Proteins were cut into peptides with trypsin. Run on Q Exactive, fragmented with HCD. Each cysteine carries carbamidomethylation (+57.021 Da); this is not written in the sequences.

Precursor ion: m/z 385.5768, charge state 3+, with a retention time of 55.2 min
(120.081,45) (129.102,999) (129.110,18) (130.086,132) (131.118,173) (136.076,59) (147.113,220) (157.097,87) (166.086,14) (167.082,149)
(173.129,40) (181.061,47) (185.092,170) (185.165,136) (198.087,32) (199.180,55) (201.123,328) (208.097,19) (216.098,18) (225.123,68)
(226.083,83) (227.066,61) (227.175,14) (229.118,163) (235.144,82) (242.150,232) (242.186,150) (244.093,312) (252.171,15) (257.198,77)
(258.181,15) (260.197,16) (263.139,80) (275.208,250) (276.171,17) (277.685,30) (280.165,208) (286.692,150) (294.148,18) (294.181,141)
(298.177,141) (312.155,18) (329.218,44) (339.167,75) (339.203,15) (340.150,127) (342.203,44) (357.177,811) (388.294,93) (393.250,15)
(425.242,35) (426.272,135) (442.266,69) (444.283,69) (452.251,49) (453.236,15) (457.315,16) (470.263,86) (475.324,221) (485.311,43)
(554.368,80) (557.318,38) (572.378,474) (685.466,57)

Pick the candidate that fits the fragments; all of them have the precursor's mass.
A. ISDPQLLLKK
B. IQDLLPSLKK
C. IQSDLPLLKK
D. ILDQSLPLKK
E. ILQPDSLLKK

Candidate B. Counting the matched b and y ions gives 4 for A, 10 for B, 4 for C, 7 for D and 4 for E.

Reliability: 98%
Fragment matches:
* 129.102 = y1-18
* 130.086 = y1-17
* 147.113 = y1
* 157.097 = internal-PS-28
* 167.082 = internal-PS-18
* 173.129 = internal-SL-28
* 185.092 = internal-PS
* 199.180 = internal-LL-28
* 201.123 = internal-SL
* 216.098 = internal-QD-28
* 225.123 = b2-17
* 227.175 = internal-LL
* 229.118 = internal-DL
* 242.150 = b2
* 242.186 = internal-LK
* 244.093 = internal-QD
* 257.198 = y2-18
* 258.181 = y2-17
* 275.208 = y2
* 277.685 = y5-18^2+
* 280.165 = internal-LPS-18
* 286.692 = y5^2+
* 298.177 = internal-LPS
* 329.218 = internal-SLK
* 339.167 = b3-18
* 340.150 = b3-17
* 342.203 = internal-DLL
* 357.177 = b3
* 388.294 = y3
* 426.272 = internal-PSLK
* 442.266 = a4
* 452.251 = b4-18
* 453.236 = b4-17
* 457.315 = y4-18
* 470.263 = b4
* 475.324 = y4
* 554.368 = y5-18
* 572.378 = y5
* 685.466 = y6